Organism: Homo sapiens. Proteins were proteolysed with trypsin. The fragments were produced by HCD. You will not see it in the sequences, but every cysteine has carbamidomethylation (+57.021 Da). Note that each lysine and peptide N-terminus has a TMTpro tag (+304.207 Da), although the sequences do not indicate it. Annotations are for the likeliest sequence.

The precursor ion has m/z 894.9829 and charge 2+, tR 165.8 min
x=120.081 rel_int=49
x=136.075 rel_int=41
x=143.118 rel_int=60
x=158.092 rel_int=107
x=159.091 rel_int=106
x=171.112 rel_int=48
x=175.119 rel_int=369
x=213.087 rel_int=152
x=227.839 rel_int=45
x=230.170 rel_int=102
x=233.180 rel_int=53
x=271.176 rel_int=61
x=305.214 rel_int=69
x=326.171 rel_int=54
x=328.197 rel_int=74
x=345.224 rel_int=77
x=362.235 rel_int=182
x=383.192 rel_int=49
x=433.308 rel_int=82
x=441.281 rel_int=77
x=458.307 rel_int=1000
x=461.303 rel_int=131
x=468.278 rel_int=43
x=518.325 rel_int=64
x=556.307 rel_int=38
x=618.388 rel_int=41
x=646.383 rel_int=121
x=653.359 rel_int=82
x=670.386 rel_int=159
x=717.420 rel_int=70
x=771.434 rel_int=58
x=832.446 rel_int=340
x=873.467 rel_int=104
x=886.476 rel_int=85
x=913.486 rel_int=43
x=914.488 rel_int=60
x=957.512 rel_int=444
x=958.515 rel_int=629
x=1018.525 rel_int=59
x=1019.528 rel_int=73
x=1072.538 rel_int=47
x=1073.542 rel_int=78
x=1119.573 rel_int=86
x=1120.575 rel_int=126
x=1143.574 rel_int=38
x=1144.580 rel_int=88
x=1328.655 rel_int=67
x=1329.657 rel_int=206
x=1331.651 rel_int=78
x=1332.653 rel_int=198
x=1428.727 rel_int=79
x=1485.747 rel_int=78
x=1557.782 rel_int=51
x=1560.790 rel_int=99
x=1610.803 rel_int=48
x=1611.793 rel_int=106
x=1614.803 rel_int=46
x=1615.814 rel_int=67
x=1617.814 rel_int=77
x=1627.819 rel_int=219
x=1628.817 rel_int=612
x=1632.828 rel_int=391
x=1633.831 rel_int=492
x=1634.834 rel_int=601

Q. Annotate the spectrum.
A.
  143.118 LG-CO internal
  158.092 y1-NH3
  159.091 imm W
  171.112 LG internal
  175.119 y1
  213.087 PD internal
  271.176 y2-NH3
  305.214 tag ion
  326.171 PDL internal
  328.197 y3-NH3
  345.224 y3
  362.235 b1
  383.192 PDLG internal
  433.308 a2
  441.281 y4-NH3
  458.307 y4
  461.303 b2
  518.325 b3
  556.307 y5-NH3
  618.388 a4
  646.383 b4
  653.359 y6-NH3
  670.386 y6
  717.420 b5
  771.434 y7
  832.446 b6
  957.512 y8
  1018.525 b7
  1019.528 b7 isotope
  1072.538 y9
  1119.573 b8
  1143.574 y10
  1328.655 y12
  1331.651 b10

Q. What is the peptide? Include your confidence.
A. GVGQADWTPDLGLR, 99%

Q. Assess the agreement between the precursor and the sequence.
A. That is an error of +1.2 ppm, since the calculated m/z is 894.9818.

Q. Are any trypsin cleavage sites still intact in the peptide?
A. No.